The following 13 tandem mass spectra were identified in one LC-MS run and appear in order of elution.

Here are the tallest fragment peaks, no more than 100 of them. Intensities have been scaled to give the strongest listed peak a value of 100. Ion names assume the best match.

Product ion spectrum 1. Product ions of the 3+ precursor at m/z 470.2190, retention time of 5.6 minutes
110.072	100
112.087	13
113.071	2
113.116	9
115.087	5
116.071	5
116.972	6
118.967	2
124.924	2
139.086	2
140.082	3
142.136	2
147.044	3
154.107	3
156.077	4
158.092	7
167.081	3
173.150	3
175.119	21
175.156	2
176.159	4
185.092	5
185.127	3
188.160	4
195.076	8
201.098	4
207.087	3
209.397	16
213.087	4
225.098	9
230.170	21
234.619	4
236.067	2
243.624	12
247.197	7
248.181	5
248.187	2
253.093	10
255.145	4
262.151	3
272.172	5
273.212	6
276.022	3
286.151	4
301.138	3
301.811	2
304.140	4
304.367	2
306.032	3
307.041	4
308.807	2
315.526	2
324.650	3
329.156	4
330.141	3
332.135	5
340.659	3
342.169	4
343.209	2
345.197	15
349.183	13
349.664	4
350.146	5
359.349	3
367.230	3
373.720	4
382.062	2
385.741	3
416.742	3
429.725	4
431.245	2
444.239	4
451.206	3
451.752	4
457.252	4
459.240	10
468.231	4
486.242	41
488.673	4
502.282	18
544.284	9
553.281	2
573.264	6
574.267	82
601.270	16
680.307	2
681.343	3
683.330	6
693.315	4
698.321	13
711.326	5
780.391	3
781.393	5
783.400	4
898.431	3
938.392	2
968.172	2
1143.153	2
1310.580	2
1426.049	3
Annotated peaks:
110.072: immonium H
574.267: b3
486.242: y4
175.119: y1
230.170: cleaved tag
601.270: y5
345.197: b1
112.087: immonium R-NH3
698.321: y6
349.183: y3
243.624: y4^2+
459.240: b2
253.093: internal DH
225.098: internal HS
158.092: y1-NH3
683.330: a4
711.326: b4
185.092: internal PD-CO
350.146: internal DHP
234.619: y4-H2O^2+
349.664: y6^2+
468.231: y4-H2O
693.315: b4-H2O
213.087: internal PD
340.659: y6-H2O^2+
207.087: internal HS-H2O
301.138: y5^2+
262.151: y2
680.307: y6-H2O
431.245: a2
Call: [TMT6plex]-DNDHPDHSSR
Confidence: confident, 99%

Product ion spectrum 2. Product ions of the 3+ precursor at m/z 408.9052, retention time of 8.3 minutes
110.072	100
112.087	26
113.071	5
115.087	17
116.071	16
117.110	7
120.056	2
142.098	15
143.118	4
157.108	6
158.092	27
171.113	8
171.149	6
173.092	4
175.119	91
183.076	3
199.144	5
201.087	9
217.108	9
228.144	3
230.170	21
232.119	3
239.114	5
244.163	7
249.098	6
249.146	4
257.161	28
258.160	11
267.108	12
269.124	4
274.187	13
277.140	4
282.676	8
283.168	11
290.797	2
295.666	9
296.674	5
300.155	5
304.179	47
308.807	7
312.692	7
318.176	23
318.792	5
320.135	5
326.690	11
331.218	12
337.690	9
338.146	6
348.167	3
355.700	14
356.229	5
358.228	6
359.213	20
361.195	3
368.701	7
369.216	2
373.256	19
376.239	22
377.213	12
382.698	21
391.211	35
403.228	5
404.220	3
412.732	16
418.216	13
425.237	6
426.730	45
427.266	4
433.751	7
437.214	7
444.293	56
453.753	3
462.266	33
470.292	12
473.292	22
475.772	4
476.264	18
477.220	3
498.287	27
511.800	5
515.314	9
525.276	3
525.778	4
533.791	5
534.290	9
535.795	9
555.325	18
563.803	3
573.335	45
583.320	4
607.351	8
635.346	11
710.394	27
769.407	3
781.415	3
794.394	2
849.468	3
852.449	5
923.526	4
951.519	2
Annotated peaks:
110.072: immonium H
175.119: y1
444.293: y4
426.730: b5^2+
573.335: y5
391.211: b4^2+
257.161: y2-NH3
158.092: y1-NH3
710.394: y6
498.287: b2-NH3
112.087: immonium R-NH3
318.176: b3-NH3^2+
382.698: b4-NH3^2+
230.170: cleaved tag
359.213: b1
373.256: y3
476.264: b6^2+
555.325: y5-H2O
355.700: y6^2+
418.216: b5-NH3^2+
274.187: y2
267.108: internal HE
331.218: a1
326.690: b3^2+
258.160: b2^2+
635.346: b3-NH3
515.314: b2
201.087: internal EA
171.113: internal AV
437.214: internal HEAV
433.751: y7^2+
425.237: y7-NH3^2+
338.146: internal HEA
157.108: y1-H2O
171.149: internal VV-CO
249.098: internal HE-H2O
239.114: internal HE-CO
320.135: internal HEA-H2O
300.155: internal EAV
199.144: internal VV
356.229: y3-NH3
852.449: b5
403.228: precursor-NH3^3+
143.118: internal AV-CO
173.092: internal EA-CO
923.526: a6
427.266: y4-NH3
781.415: b4
849.468: y7-NH3
183.076: internal EA-H2O
951.519: b6
Call: [TMT6plex]-ERHEAVVR
Confidence: confident, 99%

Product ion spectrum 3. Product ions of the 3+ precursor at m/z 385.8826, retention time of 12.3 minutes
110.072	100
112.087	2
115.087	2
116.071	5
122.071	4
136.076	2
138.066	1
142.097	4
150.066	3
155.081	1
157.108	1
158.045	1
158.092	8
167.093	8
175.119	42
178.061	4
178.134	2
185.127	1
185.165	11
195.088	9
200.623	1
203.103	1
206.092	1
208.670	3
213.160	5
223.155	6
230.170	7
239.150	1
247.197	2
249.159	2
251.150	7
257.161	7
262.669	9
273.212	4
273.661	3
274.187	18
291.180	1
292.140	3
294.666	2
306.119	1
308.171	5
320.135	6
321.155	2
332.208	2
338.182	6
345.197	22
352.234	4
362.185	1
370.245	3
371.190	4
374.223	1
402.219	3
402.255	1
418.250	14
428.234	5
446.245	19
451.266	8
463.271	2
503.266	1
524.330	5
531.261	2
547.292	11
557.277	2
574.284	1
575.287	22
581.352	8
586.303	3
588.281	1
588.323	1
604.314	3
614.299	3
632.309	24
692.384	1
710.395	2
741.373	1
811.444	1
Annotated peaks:
110.072: immonium H
175.119: y1
632.309: b4
575.287: b3
345.197: b1
446.245: b2
274.187: y2
418.250: a2
547.292: a3
185.165: internal LV-CO
195.088: internal GH
262.669: y4^2+
158.092: y1-NH3
167.093: internal GH-CO
581.352: y5
230.170: cleaved tag
251.150: internal HL
257.161: y2-NH3
223.155: internal HL-CO
524.330: y4
213.160: internal LV
428.234: b2-H2O
308.171: internal GHL
370.245: y3-NH3
614.299: b4-H2O
604.314: a4
710.395: y6
112.087: immonium R-NH3
557.277: b3-H2O
811.444: y7
291.180: y5^2+
157.108: y1-H2O
692.384: y6-H2O
Call: [TMT6plex]-DTEGHLVR
Confidence: confident, 99%

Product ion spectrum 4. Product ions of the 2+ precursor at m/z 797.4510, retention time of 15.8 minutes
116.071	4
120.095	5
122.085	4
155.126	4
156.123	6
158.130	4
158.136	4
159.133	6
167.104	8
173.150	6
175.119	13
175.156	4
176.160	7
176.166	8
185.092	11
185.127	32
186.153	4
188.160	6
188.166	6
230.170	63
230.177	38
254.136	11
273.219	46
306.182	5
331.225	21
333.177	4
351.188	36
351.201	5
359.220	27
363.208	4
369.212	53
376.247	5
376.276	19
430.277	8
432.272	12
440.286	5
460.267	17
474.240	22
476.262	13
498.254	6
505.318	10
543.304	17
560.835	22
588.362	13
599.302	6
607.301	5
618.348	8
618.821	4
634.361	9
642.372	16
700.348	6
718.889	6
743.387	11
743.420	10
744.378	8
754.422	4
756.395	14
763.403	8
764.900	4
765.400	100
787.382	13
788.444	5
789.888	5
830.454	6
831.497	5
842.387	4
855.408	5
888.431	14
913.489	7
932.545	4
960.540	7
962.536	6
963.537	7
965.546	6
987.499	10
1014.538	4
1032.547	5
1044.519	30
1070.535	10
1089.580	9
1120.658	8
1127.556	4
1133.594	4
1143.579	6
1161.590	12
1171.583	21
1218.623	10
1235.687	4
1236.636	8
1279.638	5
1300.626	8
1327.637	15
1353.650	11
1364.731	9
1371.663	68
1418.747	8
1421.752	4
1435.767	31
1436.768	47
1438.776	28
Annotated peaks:
230.170: cleaved tag
474.240: b2
560.835: y5^2+
376.276: y1
505.318: y2
1218.623: b6
634.361: y3
1089.580: b5
1120.658: y5
618.348: y6^2+
763.403: y4
960.540: b4
788.444: precursor-H2O^2+
831.497: b3
1235.687: y6
932.545: a4
Call: [TMT6plex]-EDK[TMT6plex]EEEK[TMT6plex]
Confidence: fairly confident, 90%

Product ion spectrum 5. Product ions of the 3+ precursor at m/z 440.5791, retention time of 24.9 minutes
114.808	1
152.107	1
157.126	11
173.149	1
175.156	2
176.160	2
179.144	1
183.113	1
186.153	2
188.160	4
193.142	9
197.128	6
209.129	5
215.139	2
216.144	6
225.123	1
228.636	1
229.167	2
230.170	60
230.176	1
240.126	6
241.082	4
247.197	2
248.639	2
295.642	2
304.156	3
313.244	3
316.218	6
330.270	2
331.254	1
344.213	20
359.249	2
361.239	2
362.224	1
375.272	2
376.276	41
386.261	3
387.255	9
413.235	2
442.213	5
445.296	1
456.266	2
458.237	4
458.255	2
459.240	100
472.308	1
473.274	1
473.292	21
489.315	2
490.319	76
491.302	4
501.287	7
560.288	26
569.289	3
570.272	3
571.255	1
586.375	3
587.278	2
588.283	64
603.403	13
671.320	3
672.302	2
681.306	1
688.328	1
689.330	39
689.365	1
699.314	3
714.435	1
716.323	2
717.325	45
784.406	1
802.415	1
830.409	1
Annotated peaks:
459.240: b2
490.319: y2
588.283: b3
230.170: cleaved tag
717.325: b4
376.276: y1
689.330: a4
560.288: a3
473.292: y2-NH3
344.213: b1
603.403: y3
316.218: a1
442.213: b2-NH3
699.314: b4-H2O
570.272: b3-H2O
586.375: y3-NH3
359.249: y1-NH3
472.308: y2-H2O
571.255: b3-NH3
802.415: a5
714.435: y4-H2O
830.409: b5
Call: [TMT6plex]-NDEELNK[TMT6plex]
Confidence: confident, 99%

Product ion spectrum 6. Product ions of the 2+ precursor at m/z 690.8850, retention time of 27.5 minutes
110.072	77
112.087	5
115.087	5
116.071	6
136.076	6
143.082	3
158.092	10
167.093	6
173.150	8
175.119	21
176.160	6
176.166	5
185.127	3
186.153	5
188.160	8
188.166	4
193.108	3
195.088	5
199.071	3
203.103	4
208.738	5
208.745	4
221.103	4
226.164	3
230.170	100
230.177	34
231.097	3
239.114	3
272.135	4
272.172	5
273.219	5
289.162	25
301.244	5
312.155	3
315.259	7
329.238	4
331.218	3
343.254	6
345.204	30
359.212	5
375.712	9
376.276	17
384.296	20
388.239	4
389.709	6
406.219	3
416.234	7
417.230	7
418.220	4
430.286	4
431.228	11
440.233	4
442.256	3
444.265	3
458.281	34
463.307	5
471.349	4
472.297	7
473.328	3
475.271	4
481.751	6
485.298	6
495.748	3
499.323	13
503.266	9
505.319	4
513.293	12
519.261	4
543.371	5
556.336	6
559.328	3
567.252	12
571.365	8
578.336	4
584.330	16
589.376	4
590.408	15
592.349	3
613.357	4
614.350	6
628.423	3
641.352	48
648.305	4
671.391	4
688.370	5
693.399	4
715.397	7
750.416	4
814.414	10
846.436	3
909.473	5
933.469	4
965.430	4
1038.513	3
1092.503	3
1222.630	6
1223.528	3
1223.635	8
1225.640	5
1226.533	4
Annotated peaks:
230.170: cleaved tag
376.276: y1
472.297: b2
315.259: a1
343.254: b1
688.370: b4
909.473: y6
505.319: y2
693.399: y4
559.328: b3
1038.513: y7
592.349: y3
Call: [TMT6plex]-IESETSEK[TMT6plex]
Confidence: fairly confident, 90%

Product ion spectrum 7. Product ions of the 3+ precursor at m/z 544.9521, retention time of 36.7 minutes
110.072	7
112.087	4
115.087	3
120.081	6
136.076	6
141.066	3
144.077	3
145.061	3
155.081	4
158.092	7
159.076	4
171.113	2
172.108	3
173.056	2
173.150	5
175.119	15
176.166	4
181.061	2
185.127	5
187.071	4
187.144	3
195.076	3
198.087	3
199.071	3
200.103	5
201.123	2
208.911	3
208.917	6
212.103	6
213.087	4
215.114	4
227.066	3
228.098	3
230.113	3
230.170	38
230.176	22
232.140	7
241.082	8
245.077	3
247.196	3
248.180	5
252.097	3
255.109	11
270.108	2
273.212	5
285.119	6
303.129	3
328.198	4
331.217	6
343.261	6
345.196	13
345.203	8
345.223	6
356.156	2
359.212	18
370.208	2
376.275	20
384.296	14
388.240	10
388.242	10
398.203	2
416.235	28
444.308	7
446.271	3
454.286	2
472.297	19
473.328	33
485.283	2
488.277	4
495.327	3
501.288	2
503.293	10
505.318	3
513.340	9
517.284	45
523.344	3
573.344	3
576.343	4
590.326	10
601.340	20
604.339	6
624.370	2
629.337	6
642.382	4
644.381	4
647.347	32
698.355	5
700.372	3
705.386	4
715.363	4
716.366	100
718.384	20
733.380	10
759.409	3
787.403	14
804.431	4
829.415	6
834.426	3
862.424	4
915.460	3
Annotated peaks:
716.366: b4
230.170: cleaved tag
647.347: y7
601.340: b3
718.384: y8
472.297: b2
359.212: b1
175.119: y1
787.403: b5
503.293: y5
590.326: y6
158.092: y1-NH3
232.140: y2
331.217: a1
629.337: y7-H2O
829.415: y9-NH3
345.223: y3
698.355: b4-H2O
215.114: y2-NH3
112.087: immonium R-NH3
328.198: y3-NH3
303.129: internal GSGT
573.344: a3
915.460: b6
700.372: y8-H2O
759.409: a5
446.271: y4
454.286: b2-H2O
485.283: y5-H2O
Call: [TMT6plex]-ELEDAQAGSGTIGR
Confidence: confident, 99%

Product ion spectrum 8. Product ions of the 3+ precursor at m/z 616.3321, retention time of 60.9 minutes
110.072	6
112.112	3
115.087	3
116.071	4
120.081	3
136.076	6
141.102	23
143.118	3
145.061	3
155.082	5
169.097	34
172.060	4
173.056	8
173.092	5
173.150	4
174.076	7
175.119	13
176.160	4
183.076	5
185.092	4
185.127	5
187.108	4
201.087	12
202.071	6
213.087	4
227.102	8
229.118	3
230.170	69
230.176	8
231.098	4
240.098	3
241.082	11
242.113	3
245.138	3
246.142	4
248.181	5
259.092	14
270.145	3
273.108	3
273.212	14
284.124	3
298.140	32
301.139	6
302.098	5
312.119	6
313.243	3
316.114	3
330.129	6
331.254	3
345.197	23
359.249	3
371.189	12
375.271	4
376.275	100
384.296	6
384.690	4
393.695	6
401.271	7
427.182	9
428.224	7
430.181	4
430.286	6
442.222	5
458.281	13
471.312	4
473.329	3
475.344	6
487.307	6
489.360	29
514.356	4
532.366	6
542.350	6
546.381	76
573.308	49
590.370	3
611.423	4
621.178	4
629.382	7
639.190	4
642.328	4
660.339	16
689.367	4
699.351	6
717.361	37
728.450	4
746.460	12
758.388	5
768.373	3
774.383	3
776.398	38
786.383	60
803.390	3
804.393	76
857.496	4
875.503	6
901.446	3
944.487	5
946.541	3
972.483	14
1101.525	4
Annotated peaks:
376.275: y1
804.393: b6
546.381: y3
230.170: cleaved tag
786.383: b6-H2O
573.308: b3
776.398: a6
717.361: b5
169.097: internal PA
298.140: internal PAE
489.360: y2
141.102: internal PA-CO
345.197: b1
660.339: b4
259.092: internal EE
972.483: b8
458.281: b2
746.460: y5
371.189: internal EAGL
201.087: internal AE
241.082: internal EE-H2O
427.182: internal PAEE
699.351: b5-H2O
875.503: y6
430.286: a2
312.119: internal AEE-H2O
330.129: internal AEE
944.487: a8
173.092: internal AE-CO
183.076: internal AE-H2O
728.450: y5-H2O
1101.525: b9
231.098: internal EE-CO
185.092: internal SP
689.367: a5
642.328: b4-H2O
857.496: y6-H2O
359.249: y1-NH3
229.118: internal ID
242.113: internal GSP
145.061: internal SG
946.541: y7
901.446: b7
Call: [TMT6plex]-DIDSGSPAEEAGLK[TMT6plex]
Confidence: confident, 99%

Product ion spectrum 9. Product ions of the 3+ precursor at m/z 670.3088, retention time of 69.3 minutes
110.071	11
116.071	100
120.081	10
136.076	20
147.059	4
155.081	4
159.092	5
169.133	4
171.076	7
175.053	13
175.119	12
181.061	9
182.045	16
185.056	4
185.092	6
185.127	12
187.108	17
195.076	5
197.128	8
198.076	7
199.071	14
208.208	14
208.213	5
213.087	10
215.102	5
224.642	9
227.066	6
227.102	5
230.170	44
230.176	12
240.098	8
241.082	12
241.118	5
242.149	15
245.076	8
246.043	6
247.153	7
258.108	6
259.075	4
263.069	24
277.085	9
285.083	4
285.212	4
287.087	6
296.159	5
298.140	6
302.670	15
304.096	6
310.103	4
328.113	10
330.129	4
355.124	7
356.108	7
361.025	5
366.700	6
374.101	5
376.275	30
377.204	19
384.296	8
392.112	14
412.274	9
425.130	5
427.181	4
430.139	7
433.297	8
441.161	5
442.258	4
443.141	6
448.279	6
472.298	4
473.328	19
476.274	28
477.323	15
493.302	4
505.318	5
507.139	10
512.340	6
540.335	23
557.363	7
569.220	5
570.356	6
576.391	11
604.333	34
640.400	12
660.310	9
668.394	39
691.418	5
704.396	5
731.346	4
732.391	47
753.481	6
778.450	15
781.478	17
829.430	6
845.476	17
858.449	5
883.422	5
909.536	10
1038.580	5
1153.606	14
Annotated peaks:
116.071: y1
732.391: b4
230.170: cleaved tag
668.394: b4-CH4SO
604.333: b3
476.274: b2
540.335: b3-CH4SO
377.204: b1
187.108: y2
845.476: b5
781.478: b5-CH4SO
1153.606: b8-CH4SO
392.112: internal DM[Oxidation]E
507.139: internal DM[Oxidation]ED
909.536: b6-CH4SO
412.274: b2-CH4SO
448.279: a2
704.396: a4
1038.580: b7-CH4SO
374.101: internal DM[Oxidation]E-H2O
330.129: internal DVD
Call: [TMT6plex]-M[Oxidation]VQQLQEDVDM[Oxidation]EDAP
Confidence: confident, 99%

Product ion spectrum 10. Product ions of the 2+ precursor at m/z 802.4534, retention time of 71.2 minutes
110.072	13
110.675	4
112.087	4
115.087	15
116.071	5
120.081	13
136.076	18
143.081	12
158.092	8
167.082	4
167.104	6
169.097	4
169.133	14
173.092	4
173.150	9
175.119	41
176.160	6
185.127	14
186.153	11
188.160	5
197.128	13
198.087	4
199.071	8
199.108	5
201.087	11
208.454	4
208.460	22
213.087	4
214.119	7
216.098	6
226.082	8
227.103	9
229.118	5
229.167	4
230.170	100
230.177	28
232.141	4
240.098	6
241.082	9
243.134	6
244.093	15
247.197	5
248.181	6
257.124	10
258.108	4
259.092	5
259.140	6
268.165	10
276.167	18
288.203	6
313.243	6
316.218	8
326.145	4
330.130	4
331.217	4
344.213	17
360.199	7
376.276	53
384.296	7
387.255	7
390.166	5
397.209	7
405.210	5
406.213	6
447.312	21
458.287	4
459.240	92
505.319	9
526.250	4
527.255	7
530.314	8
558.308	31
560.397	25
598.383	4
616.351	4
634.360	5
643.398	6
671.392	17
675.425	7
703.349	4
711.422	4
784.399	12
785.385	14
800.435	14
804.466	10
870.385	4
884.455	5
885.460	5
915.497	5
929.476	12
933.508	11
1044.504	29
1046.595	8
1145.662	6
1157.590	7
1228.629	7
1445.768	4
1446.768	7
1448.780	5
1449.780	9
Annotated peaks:
230.170: cleaved tag
459.240: b2
376.276: y1
558.308: b3
1044.504: b7
560.397: y3
447.312: y2
671.392: b4
344.213: b1
800.435: b5
929.476: b6
933.508: y6
804.466: y5
530.314: a3
316.218: a1
1046.595: y7
1157.590: b8
675.425: y4
1228.629: b9
643.398: a4
1145.662: y8
915.497: y6-H2O
Call: [TMT6plex]-NDVIEEDLAK[TMT6plex]
Confidence: confident, 99%

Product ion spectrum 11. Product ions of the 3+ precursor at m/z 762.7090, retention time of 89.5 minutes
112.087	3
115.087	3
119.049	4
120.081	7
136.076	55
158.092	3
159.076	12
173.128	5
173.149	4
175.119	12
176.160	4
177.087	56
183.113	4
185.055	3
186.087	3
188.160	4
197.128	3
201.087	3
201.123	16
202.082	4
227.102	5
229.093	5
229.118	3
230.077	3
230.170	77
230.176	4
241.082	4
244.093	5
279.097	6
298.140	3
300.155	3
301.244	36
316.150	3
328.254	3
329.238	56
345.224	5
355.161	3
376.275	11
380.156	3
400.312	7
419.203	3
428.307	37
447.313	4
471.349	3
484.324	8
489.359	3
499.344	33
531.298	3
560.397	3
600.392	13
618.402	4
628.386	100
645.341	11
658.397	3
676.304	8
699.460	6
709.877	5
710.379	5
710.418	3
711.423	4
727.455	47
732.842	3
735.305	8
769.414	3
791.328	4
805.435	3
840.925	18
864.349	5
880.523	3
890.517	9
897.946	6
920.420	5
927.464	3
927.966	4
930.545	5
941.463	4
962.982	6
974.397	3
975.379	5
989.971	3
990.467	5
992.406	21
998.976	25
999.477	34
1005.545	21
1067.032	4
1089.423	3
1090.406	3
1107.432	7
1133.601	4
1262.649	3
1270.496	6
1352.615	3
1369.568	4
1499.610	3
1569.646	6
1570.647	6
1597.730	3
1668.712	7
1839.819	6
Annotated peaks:
628.386: b4
230.170: cleaved tag
177.087: y2
329.238: b1
136.076: immonium Y
727.455: b5
428.307: b2
301.244: a1
999.477: b15^2+ iso1
499.344: b3
998.976: b15^2+
1005.545: b7
840.925: b12^2+
201.123: internal LS
600.392: a4
159.076: y2-H2O
890.517: b6
120.081: immonium F
400.312: a2
279.097: internal YD
699.460: a5
897.946: b13^2+
990.467: b15-NH3^2+
244.093: internal DQ
710.379: b10^2+ iso1
709.877: b10^2+
173.128: internal LS-CO
1133.601: b8
202.082: internal NS
941.463: b14^2+
183.113: internal LS-H2O
230.077: internal DN
229.118: internal EV
298.140: internal SDL-H2O
989.971: b15-H2O^2+
112.087: immonium R-NH3
316.150: internal SDL
471.349: a3
1262.649: b9
201.087: internal AE
419.203: internal RFD
300.155: internal VAE
Call: [TMT6plex]-VVAEVYDQERFDNSDLSA
Confidence: confident, 99%

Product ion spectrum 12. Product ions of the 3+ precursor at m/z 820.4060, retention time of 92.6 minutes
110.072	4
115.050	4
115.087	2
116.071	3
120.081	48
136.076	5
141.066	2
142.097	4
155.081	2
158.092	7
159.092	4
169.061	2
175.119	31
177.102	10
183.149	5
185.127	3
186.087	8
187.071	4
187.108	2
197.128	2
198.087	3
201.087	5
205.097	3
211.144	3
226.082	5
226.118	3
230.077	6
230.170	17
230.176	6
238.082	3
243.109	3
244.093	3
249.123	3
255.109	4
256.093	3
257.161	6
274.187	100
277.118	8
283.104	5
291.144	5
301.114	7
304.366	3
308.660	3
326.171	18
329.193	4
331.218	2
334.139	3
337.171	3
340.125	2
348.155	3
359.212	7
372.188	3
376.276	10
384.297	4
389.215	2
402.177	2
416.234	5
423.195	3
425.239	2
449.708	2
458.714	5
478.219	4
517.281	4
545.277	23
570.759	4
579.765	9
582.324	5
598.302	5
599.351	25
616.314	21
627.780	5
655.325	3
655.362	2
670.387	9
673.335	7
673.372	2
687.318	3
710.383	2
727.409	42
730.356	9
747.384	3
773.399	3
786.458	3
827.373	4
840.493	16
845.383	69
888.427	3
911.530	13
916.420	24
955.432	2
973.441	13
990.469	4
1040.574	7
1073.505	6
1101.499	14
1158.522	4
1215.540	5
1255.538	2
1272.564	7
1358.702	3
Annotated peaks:
274.187: y2
845.383: b7
120.081: immonium F
727.409: y7
175.119: y1
599.351: y5
916.420: b8
545.277: b3
616.314: b4
326.171: internal PLD
230.170: cleaved tag
840.493: y8
1101.499: b10
911.530: y9
973.441: b9
177.102: internal GF-CO
670.387: y6
730.356: b6
277.118: internal FE
186.087: internal GQ
359.212: b1
673.335: b5
1272.564: b13
301.114: internal AGGD
1040.574: y10
158.092: y1-NH3
230.077: internal GGD
257.161: y2-NH3
1073.505: a10
183.149: internal PL-CO
416.234: b2
598.302: b4-H2O
1215.540: b12
201.087: internal EA
582.324: y5-NH3
827.373: b7-H2O
1158.522: b11
517.281: a3
187.071: internal GE
115.050: internal GG
249.123: internal FE-CO
244.093: internal GDA
205.097: internal GF
334.139: internal GFE
888.427: a8
226.118: internal GAP
655.325: b5-H2O
348.155: internal FEA
185.127: internal AL
1358.702: y14
211.144: internal PL
372.188: y3-NH3
243.109: internal GQG
169.061: internal GE-H2O
710.383: y7-NH3
955.432: b9-H2O
425.239: internal PLDV
389.215: y3
1255.538: b13-NH3
331.218: a1
Call: [TMT6plex]-EGEAGGDAGQGGGFEALGAPLDVR
Confidence: confident, 99%

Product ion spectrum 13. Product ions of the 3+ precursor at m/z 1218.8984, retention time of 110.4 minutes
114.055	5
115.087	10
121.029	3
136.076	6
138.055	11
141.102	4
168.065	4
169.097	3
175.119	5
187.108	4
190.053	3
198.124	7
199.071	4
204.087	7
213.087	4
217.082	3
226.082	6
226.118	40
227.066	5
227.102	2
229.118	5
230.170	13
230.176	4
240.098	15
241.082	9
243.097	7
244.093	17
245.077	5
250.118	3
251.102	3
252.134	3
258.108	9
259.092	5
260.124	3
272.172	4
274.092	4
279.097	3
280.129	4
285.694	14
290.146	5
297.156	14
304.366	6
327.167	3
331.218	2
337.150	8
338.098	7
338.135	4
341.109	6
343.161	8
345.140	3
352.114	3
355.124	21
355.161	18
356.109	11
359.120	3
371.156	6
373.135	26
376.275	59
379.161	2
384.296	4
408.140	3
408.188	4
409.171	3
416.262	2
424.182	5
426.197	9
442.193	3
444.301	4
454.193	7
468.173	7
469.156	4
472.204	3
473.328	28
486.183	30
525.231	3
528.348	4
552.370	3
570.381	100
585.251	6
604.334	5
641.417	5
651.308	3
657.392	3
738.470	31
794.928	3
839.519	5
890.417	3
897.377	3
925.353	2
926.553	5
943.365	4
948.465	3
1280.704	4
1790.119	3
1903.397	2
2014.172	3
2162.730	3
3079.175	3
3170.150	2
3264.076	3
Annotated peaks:
570.381: y3
376.275: y1
226.118: internal PQ
738.470: y5
486.183: b4
473.328: y2
373.135: internal EQD
355.124: internal EQD-H2O
355.161: internal EPQ
244.093: internal QD
240.098: internal EQ-H2O
285.694: y3^2+
297.156: internal PQA
230.170: cleaved tag
258.108: internal EQ
426.197: internal EPQA
241.082: internal EE-H2O
337.150: internal EPQ-H2O
343.161: a3
468.173: b4-H2O
243.097: b2
198.124: internal PQ-CO
585.251: b5
371.156: b3
136.076: immonium Y
341.109: internal END-H2O
114.055: b1
259.092: internal EE
839.519: y6
245.077: internal DE
229.118: internal VE
641.417: y4
227.066: internal DE-H2O
926.553: y7
1280.704: y10
141.102: internal AP-CO
469.156: b4-NH3
199.071: internal ES-H2O
943.365: b8
169.097: internal AP
651.308: internal PQAPQE
359.120: internal END
279.097: internal DY
251.102: internal DY-CO
472.204: internal EQDV
552.370: y3-H2O
408.140: internal YDE
217.082: internal ES
345.140: internal QES
442.193: internal PQES
925.353: b8-H2O
227.102: internal EP
Call: [Acetyl]-AEQDVENDLLDYDEEEEPQAPQESTPAPPK[TMT6plex]
Confidence: fairly confident, 90%

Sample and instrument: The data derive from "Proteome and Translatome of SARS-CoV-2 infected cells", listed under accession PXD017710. Species: Homo sapiens. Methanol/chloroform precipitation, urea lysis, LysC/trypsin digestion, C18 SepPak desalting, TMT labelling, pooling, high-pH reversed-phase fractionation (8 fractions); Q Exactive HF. Conditions of this sample: run type: fraction series; material: cells; fraction: 1. Protease: trypsin. Measured on Q Exactive HF (HCD).